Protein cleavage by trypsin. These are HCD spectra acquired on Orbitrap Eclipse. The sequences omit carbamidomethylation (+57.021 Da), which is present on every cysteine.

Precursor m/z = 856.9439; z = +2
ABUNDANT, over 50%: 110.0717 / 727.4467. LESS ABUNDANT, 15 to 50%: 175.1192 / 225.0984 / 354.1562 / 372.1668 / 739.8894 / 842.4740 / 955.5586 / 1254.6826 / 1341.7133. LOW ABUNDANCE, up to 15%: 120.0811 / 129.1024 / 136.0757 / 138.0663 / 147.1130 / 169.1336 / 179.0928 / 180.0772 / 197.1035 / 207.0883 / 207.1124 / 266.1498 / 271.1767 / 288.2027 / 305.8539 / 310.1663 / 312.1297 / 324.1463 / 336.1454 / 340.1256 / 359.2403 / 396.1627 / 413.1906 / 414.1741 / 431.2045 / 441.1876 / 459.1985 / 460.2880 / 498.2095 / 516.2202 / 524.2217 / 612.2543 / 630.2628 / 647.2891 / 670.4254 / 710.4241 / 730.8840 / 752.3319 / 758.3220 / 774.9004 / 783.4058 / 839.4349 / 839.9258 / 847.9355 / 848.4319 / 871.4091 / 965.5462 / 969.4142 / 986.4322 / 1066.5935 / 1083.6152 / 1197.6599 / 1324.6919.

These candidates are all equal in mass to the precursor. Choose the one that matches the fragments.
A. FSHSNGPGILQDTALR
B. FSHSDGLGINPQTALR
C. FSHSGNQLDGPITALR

C (FSHSGNQLDGPITALR). The b and y ion matches total 12 for A, 10 for B and 21 for C.

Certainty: 99%
Ions assigned:
110.07,H immonium
120.08,F immonium
175.12,y1+
197.10,int(SH-CO)
207.09,int(SH-H2O)
207.11,a2+
225.10,int(SH)
271.18,y2-NH3+
288.20,y2+
312.13,int(SHS)
354.16,b3-H2O+
359.24,y3+
372.17,b3+
396.16,int(HSGN)
431.20,a4+
441.19,b4-H2O+
459.20,b4+
460.29,y4+
498.21,b5-H2O+
516.22,b5+
612.25,b6-H2O+
630.26,b6+
670.43,y6+
710.42,y7-NH3+
727.45,y7+
730.88,y14-H2O++
739.89,y14++
758.32,b7+
783.41,y15++
842.47,y8+
847.94,precursor-H2O++
848.43,precursor-NH3++
871.41,b8+
955.56,y9+
969.41,b9-NH3+
986.43,b9+
1066.59,y10-NH3+
1083.62,y10+
1197.66,y11+
1254.68,y12+
1324.69,y13-NH3+
1341.71,y13+